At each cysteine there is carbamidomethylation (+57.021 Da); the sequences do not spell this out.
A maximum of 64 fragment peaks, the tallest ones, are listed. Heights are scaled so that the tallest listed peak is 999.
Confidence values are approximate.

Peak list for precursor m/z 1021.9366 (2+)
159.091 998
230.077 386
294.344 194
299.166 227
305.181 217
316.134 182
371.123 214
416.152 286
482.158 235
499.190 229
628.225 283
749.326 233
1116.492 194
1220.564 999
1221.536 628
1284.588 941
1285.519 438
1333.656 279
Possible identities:
1. DNWTELPAM[+15.9949]GYEADEGTK [60%]
Neutral mass: 2041.859 Da
Matched peaks: 305.181 [y3] | 749.326 [y7] | 230.077 [b2] | 416.152 [b3] | 499.190 [b4-H2O] | 628.225 [b5-H2O] | 316.134 [PAM[+15.9949] internal] | 159.091 [imm. W]

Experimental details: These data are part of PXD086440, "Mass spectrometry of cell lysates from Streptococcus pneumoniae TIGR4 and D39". Organisms in this study: Streptococcus pneumoniae TIGR4 and Streptococcus pneumoniae D39. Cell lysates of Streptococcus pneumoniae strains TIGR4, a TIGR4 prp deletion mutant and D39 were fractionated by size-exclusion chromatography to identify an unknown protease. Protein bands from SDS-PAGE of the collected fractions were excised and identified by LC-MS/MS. Sample conditions: strain: TIGR4; genotype: wild type; material: cell lysate; extract: size-exclusion fractions 4-5, >10 kDa, SDS-PAGE band. The digest was prepared with trypsin. Instrument = Q Exactive HF.